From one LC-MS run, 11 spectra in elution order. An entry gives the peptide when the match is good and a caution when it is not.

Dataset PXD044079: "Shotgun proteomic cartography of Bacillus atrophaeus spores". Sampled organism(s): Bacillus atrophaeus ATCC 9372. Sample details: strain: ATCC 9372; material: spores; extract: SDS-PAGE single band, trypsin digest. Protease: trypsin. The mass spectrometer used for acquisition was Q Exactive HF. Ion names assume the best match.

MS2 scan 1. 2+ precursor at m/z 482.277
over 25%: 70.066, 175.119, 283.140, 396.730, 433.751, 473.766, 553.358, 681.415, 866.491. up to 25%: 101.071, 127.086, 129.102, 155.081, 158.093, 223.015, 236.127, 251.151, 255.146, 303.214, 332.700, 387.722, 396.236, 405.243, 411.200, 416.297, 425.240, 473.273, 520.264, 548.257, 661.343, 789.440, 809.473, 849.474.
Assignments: y1 +R = 175.119, y2 +K = 303.214, y3 +L = 416.297, y4 +H = 553.358, y5 +Q = 681.415, y6 +Q = 809.473, y6^2 = 405.243, y7 +G = 866.491, y7^2 = 433.751, b2 +PG = 155.081, b3 +Q = 283.140, b4 +Q = 411.200, b5 +H = 548.257, b6 +L = 661.343, b7 +K = 789.440, y1-NH3 = 158.093, y5-NH3^2 = 332.700, y6-NH3^2 = 396.730, y7-NH3 = 849.474, y7-NH3^2 = 425.240, a2 = 127.086, a3 = 255.146, a5 = 520.264, prec-H2O^2 = 473.273, prec-NH3^2 = 473.766, internal HL = 251.151, imm(P) = 70.066, imm(Q) = 101.071
Likeliest peptide: PGQQHLKR (confident)

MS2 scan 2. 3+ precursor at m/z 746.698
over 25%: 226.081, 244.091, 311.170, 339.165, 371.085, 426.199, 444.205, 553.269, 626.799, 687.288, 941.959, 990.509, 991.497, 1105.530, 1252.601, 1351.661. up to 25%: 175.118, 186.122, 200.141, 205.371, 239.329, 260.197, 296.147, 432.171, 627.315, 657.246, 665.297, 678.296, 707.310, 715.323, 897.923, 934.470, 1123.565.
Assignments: y2 +IK = 260.197, y9 = 990.509, y10 +N(deam) = 1105.530, y10^2 = 553.269, y11 +F = 1252.601, y11^2 = 626.799, y12 +V = 1351.661, y16^2 = 897.923, b2 +EN = 244.091, b4 +IS = 444.205, b2-H2O = 226.081, b3-H2O = 339.165, b4-H2O = 426.199, internal SSEQ = 432.171
Likeliest peptide: ENISSEQVVFN(deam)GEASKEEIK (likely)

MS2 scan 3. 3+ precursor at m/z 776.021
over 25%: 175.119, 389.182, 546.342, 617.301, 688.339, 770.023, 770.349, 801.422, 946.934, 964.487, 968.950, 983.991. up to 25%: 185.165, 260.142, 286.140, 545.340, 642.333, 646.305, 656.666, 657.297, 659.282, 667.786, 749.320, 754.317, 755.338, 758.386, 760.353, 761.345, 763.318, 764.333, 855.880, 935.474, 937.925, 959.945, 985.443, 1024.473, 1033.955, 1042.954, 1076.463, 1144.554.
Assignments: y1 +R = 175.119, y6 = 617.301, y7 +A = 688.339, y8 +L = 801.422, y9 +Y = 964.487, y15^2 = 855.880, y18^2 +AST = 985.443, y19^2 +D = 1042.954, b14^2 = 763.318, b21^2 = 1076.463, y19-H2O^2 = 1033.955, b14-H2O^2 = 754.317, prec-H2O^3 = 770.023, prec-NH3^3 = 770.349, internal GID = 286.140
Likeliest peptide: AGIDASTNQLESHYLAGGNVDR with a potassium ion in place of a proton (+37.956 Da) (unlocalised) (possible)

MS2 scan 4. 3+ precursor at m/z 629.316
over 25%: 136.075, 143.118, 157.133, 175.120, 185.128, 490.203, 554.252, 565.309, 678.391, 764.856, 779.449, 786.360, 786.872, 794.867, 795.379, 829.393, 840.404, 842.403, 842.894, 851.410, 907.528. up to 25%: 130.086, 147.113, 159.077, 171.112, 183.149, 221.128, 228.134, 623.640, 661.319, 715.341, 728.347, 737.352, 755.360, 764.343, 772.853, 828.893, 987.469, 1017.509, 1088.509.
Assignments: y1 +R = 175.120, y4 +YVQ = 565.309, y5 +L = 678.391, y6 +T = 779.449, y7 +K = 907.528, y12^2 = 737.352, y13^2 +D = 794.867, y14^2 +I = 851.410, b2 +AL = 185.128, b10^2 = 554.252, b12^2 +TL = 661.319, y12-H2O^2 = 728.347, y13-NH3^2 = 786.360, y14-H2O^2 = 842.403, y14-NH3^2 = 842.894, a2 = 157.133, prec-NH3^3 = 623.640, internal VQ = 228.134, imm(Y) = 136.075
Likeliest peptide: ALIDVENADKTLYVQR plus a calcium ion in place of two protons (+37.947 Da), site not determined (probable)

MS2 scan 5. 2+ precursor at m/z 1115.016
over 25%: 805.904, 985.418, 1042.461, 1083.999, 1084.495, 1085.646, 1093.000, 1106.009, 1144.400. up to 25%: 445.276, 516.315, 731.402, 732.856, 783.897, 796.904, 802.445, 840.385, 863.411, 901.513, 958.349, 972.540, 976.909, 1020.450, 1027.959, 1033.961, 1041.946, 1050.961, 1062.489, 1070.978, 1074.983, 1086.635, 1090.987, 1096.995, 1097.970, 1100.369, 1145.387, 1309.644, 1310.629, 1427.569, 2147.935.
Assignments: none made
Likeliest peptide: no confident match

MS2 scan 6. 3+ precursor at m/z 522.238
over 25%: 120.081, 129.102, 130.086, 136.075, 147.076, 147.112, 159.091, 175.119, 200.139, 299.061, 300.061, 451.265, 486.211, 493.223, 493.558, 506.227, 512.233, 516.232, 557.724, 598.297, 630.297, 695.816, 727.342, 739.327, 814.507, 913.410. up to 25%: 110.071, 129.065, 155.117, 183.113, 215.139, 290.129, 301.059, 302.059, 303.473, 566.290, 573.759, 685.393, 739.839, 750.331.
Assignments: y1 +R = 175.119, y3 +YI = 451.265, y4 +D = 566.290, y9^2 = 573.759, y10^2 +I = 630.297, y11^2 +M = 695.816, y12^2 +S = 739.327, y12^3 = 493.223, y6-NH3 = 750.331, a2 = 147.076, prec-H2O^3 = 516.232, imm(Y) = 136.075, y12^3 iso1 = 493.558
Likeliest peptide: SSMIEVLNSDYIR, carrying a calcium ion in place of two protons (+37.947 Da) at an undetermined site (probable)

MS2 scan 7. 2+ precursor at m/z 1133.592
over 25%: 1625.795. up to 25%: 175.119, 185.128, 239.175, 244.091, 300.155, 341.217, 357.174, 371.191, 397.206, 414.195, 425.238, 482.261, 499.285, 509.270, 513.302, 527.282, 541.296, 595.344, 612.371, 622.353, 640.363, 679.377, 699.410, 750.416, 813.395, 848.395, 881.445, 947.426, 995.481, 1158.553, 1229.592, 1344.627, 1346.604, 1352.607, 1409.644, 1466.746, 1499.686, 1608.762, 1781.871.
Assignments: y6 = 679.377, y7 +A = 750.416, y8 +M = 881.445, y9 +N = 995.481, y10 +Y = 1158.553, y11 +A = 1229.592, y12 +D = 1344.627, y15 +PAI = 1625.795, y15^2 = 813.395, y17 +GV = 1781.871, b2 +IA = 185.128, b6 = 541.296, b7 +V = 640.363, y15-NH3 = 1608.762, b7-H2O = 622.353, a6 = 513.302, a7 = 612.371, internal GEG = 244.091, internal LGE = 300.155, internal LGEG = 357.174, internal ALGE = 371.191, internal PAID = 397.206
Likeliest peptide: IALGEGVPAIDAYNMASFNIAK as its M+1 isotope (probable)

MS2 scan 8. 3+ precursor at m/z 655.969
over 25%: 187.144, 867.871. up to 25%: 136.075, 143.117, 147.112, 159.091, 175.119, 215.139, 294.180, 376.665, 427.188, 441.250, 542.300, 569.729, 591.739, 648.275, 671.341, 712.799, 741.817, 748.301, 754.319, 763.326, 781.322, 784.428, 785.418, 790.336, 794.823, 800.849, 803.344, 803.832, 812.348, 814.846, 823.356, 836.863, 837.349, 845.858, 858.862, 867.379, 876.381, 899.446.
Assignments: y1 +K = 147.112, y2 +F = 294.180, y3 +F = 441.250, y4 +T = 542.300, y5 +E = 671.341, y6 +L = 784.428, y7 +D = 899.446, y13^2 = 812.348, y14^2 +Q = 876.381, b2 +TL = 215.139, y13-H2O^2 = 803.344, y13-NH3^2 = 803.832, y14-H2O^2 = 867.379, y14-NH3^2 = 867.871, a2 = 187.144, imm(W) = 159.091
Likeliest peptide: TLQGVNETWDLETFFK + a calcium ion in place of two protons (+37.947 Da) (site open) (probable)

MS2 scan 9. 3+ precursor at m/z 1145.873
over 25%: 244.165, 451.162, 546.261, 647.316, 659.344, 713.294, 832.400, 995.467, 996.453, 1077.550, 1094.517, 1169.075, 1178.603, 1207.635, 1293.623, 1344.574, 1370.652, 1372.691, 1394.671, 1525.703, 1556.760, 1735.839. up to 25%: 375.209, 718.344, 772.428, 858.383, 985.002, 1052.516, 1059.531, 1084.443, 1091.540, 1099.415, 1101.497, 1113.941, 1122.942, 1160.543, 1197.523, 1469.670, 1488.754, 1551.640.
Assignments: y2 +PK = 244.165, y3 +M = 375.209, y6 +NAS = 647.316, y7 +A = 718.344, y8 +N = 832.400, y9 +Y = 995.467, y10 +V = 1094.517, y11 +L = 1207.635, y12 +Y = 1370.652, y14 +SV = 1556.760, b6 = 713.294, b9 +NQE = 1084.443, b10 +L = 1197.523, b11 +F = 1344.574, b24^2 = 1394.671, b4-H2O = 451.162
Likeliest peptide: SDHEMINQELFTQSAFSVYLVYNANASMPK as its M+1 isotope (probable)

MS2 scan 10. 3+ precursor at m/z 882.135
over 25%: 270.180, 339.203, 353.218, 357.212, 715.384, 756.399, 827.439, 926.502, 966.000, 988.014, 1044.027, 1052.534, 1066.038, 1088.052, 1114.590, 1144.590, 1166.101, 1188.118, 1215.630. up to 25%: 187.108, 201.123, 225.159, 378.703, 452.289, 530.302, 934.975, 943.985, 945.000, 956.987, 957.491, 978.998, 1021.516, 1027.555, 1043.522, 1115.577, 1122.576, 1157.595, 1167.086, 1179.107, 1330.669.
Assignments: y4 = 530.302, y6 +PE = 756.399, y6^2 = 378.703, y7 +A = 827.439, y8 +V = 926.502, y9 +T = 1027.555, y10 +S = 1114.590, y11 +T = 1215.630, y12 +D = 1330.669, y19^2 = 1052.534, y20^2 +A = 1088.052, y21^2 +L = 1144.590, y22^2 +S = 1188.118, b3 +GLV = 270.180, b4 +S = 357.212, y19-H2O^2 = 1043.522, y19-NH3^2 = 1044.027, y22-H2O^2 = 1179.107, b4-H2O = 339.203, b5-H2O = 452.289, internal VS = 187.108, internal SL = 201.123
Likeliest peptide: GLVSLAEPGILLIDTSTVAPELNQR plus a calcium ion in place of two protons (+37.947 Da), site not determined (probable)

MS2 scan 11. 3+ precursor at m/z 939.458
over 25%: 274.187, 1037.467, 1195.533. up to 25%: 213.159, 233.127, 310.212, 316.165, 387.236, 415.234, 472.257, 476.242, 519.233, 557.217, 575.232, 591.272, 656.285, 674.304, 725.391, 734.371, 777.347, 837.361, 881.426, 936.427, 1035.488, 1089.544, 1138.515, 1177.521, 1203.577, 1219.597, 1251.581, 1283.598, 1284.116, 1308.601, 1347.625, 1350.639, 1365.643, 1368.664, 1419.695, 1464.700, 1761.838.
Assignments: y2 +VR = 274.187, y4 +SD = 476.242, y5 +D = 591.272, y6 +W = 777.347, y8 +PY = 1037.467, y8^2 = 519.233, y9 +T = 1138.515, y10 +G = 1195.533, y11 +L = 1308.601, y12 +G = 1365.643, y13 +V = 1464.700, b6 = 575.232, b7 +V = 674.304, b8 +Y = 837.361, b9 +V = 936.427, b10 +V = 1035.488, b12 +PA = 1203.577, b13 +F = 1350.639, y10-H2O = 1177.521, y12-H2O = 1347.625, y16-H2O = 1761.838, y16-H2O^2 = 881.426, b6-H2O = 557.217, b7-H2O = 656.285, internal PAF = 316.165, internal VPAF = 415.234, internal PAFVG = 472.257
Likeliest peptide: VDSTDGVYVVPAFVGLGTPYWDSDVR as its M+2 isotope (confident)